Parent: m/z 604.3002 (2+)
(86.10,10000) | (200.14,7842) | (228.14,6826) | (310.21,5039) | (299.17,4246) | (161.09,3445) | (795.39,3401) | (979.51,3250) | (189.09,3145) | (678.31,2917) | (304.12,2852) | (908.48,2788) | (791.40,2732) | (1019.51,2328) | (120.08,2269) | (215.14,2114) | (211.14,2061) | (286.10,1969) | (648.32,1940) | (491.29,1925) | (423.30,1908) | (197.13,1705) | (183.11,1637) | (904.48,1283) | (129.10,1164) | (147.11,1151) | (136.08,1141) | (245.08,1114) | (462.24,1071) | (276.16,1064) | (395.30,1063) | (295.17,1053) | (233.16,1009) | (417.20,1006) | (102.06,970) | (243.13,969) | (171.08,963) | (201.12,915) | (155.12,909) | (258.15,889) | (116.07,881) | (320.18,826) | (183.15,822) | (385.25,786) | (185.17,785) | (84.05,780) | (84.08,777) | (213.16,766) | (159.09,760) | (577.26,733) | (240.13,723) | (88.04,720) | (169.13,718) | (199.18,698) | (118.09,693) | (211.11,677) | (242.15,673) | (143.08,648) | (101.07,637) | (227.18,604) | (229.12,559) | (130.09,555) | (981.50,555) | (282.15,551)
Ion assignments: 86.10 Imm-L/I; 161.09 a2; 189.09 b2; 678.31 y5; 304.12 b3; 791.40 y6; 1019.51 y8; 286.10 b3-H2O; 904.48 y7; 129.10 y1-H2O; 147.11 y1; 462.24 y3; 276.16 y2; 417.20 b4; 102.06 Imm-E; 171.08 b2-H2O; 258.15 y2-H2O; 84.05 Imm-E-H2O; 84.08 Imm-K-NH3; 159.09 Imm-W; 577.26 y4; 88.04 Imm-D; 130.09 y1-NH3
Call: TSDLLTDWEK
P(correct): 0.99
Calculated monoisotopic mass: 1206.5768 Da
Precursor error: +7.5 ppm
Source protein: Dynein heavy chain, cytoplasmic (NEMVEDRAFT_v1g241316, A7RXA1)
Protein's organism: Nematostella vectensis
Measured neutral mass: 1206.586 Da

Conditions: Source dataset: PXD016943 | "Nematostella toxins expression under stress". Taxon: Nematostella vectensis. Recorded for this sample: material: whole polyps (3 females pooled); strain: North Carolina population; treatment: control (20 °C, normal conditions). Digestion: trypsin. Instrument and fragmentation method: Q Exactive, HCD.